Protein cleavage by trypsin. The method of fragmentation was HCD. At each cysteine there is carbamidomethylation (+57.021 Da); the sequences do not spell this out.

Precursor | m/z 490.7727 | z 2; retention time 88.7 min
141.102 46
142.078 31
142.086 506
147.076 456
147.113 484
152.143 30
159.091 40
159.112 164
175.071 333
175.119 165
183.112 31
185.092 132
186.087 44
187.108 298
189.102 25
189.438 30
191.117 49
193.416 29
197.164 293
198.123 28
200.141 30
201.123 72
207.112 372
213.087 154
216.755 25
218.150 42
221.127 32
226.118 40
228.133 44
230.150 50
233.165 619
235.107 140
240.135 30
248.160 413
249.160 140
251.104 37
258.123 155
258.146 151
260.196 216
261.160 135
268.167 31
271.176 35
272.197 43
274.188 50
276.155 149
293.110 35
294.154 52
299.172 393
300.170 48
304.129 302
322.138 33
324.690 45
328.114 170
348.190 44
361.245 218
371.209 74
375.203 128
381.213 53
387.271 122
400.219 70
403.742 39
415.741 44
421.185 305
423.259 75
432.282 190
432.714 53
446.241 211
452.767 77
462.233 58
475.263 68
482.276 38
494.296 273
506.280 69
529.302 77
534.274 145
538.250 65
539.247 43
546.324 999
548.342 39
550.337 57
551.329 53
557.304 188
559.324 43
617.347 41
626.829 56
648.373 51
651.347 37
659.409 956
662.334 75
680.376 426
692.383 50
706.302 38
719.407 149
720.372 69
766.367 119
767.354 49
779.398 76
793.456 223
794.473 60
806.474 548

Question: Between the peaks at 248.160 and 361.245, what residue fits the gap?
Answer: Here the gap is 113.085, a match for leucine or isoleucine (L/I) with its residue mass of 113.084.

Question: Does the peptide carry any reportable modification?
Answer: The answer is no.

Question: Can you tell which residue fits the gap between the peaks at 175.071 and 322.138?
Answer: A difference of 147.067 is observed; it matches phenylalanine (F), residue mass 147.068.

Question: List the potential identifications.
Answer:
  SSFINALTK, 99%

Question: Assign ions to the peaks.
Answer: y5+ = 546.324; y6+ = 659.409; y7+ = 806.474; y1+ = 147.113; a2+ = 147.076; y2+ = 248.160; internal INA = 299.172; b2+ = 175.071; b3-H2O+ = 304.129; y3+ = 361.245; internal FINA = 446.241; y4+ = 432.282; internal FIN = 375.203; y5-NH3+ = 529.302; internal NALT = 400.219; internal SFIN = 462.233; y2-H2O+ = 230.150; internal SFI = 348.190; y7++ = 403.742; b3+ = 322.138

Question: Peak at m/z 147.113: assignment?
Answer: The ion at m/z 147.113 is y1+, corresponding to the last residue (K), charge 1+.

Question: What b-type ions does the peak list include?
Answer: b2 and b3.

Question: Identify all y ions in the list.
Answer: y1, y2, y3, y4, y5, y6 and y7.

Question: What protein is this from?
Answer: Probable GTP-binding protein EngB (engB, Q6MPP2, Bdellovibrio bacteriovorus), residues 45 to 53.